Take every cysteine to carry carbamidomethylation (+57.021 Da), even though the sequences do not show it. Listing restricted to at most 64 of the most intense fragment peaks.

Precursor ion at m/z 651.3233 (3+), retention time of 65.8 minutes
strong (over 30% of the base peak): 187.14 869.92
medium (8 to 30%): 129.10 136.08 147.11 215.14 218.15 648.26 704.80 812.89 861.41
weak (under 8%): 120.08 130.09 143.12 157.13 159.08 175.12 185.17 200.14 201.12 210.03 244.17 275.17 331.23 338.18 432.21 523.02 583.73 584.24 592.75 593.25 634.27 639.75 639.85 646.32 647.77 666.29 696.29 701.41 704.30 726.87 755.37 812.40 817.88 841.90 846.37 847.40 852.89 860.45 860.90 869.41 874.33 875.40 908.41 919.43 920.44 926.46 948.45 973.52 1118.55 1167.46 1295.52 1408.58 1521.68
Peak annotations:
y17++ 869.92
y2+ 218.15
y15++ 812.89
y1-H2O+ 129.10
y8+ 861.41
y1+ 147.11
y1-NH3+ 130.09
y2-H2O+ 200.14
y2-NH3+ 201.12
Candidate: GRGGGRPPPVCSGW(diox)SPPAK
Estimated confidence: less likely

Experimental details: Sample organism: Mus musculus. Recorded for this sample: material: keratinocytes; genotype: Cre-inducible TurboID-MAP3K1 transgenic. The peptides result from digestion with trypsin. Which instrument and fragmentation? Orbitrap Eclipse and HCD.